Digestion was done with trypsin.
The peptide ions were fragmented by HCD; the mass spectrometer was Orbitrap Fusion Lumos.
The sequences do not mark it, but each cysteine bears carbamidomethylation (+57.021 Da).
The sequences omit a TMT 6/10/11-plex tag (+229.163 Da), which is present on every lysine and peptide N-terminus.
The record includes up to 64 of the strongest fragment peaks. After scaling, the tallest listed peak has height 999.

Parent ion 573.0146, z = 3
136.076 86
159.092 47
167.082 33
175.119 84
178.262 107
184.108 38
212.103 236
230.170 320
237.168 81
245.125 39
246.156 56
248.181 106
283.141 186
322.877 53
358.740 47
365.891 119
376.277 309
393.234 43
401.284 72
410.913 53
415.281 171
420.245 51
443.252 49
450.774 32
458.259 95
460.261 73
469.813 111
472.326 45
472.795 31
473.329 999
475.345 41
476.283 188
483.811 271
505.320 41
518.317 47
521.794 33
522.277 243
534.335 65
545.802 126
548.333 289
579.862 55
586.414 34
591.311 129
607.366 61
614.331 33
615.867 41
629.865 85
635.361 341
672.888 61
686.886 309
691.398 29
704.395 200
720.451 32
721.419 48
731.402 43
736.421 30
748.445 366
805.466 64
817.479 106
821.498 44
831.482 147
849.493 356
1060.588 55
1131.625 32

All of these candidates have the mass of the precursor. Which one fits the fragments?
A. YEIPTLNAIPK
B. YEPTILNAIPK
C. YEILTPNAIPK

Final answer: C, YEILTPNAIPK.

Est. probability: 0.99
Peak annotations: imm Y = 136.076 | int PN-CO = 184.108 | int PN = 212.103 | cleaved tag = 230.170 | y2^2+ = 237.168 | int PNA = 283.141 | y1 = 376.277 | b1 = 393.234 | y2 = 473.329 | b2 = 522.277 | y3 = 586.414 | a3 = 607.366 | b3 = 635.361 | a4 = 720.451 | b4 = 748.445 | a5 = 821.498 | b5-H2O = 831.482 | b5 = 849.493 | b7 = 1060.588 | b8 = 1131.625
Further peaks fit a co-eluting peptide: EKIHEYNVLLDTLSR, charge 4, m/z 572.83; its peaks: y1 = 175.119 | y4 = 476.283 | y5 = 591.311 | y6 = 704.395 | y7 = 817.479